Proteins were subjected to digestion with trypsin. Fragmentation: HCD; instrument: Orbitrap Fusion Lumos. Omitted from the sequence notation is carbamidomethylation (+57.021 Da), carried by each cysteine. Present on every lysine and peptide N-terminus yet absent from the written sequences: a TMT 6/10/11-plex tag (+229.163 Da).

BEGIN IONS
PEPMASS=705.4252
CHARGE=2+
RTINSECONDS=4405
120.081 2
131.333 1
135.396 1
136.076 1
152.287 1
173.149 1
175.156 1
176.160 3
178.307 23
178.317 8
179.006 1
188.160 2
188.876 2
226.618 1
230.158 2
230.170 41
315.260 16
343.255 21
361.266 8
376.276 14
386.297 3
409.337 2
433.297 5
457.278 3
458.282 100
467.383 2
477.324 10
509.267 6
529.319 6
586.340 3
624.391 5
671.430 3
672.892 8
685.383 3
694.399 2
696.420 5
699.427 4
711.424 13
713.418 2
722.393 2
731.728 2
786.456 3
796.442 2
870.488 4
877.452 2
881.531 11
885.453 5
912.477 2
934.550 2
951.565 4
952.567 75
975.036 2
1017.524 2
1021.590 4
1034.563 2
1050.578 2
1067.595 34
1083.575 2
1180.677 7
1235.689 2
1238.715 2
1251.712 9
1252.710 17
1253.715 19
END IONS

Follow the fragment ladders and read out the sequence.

A neutral mass of 1408.836 Da follows from the precursor at m/z 705.4252 with charge 2+.

Series: y; read from: C-terminus; start: water plus a proton (19.018):
y1 376.276: +357.258 = K(+229.16)
y2 477.324: +101.048 = T
y3 624.391: +147.067 = F
y4 711.424: +87.033 = S
y6 881.531: +170.107 = a gap consistent with A + V, or G + L/I
y7 952.567: +71.036 = A
y8 1067.595: +115.028 = possibly D
MH+ minus the last y ion: 342.25 = L/I with the terminal +229.16

b series, reading in from the N-terminus, initial value a proton (1.007):
b1 343.255: +342.248 = L/I with the terminal +229.16
b2 458.282: +115.027 = possibly D
b3 529.319: +71.037 = A
b4 586.340: +57.021 = G
b5 699.427: +113.087 = L/I
b6 786.456: +87.029 = S
Subtract the last b ion from the whole peptide (MH+, less water): 605.38 = an unresolved gap

Together the steps give L<115.027>AGLSFTK, with each open stretch written as its mass. Read L as L or I.

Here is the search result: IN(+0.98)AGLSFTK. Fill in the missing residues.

115.027 = N(+0.98) (calculated 115.027)
Calculated mass 1408.833 Da; observed 1408.836 Da.

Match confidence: very strong, 99%
Interpreted peaks:
458.282  b2
952.567  y7
230.170  whole tag
1067.595  y8
343.255  b1
315.260  a1
376.276  y1
711.424  y4
881.531  y6
477.324  y2
529.319  b3
696.420  prec-18(2+)
624.391  y3
699.427  b5
786.456  b6
586.340  b4
671.430  a5
934.550  y7-18
120.081  imm(F)
1050.578  y8-17
694.399  y4-17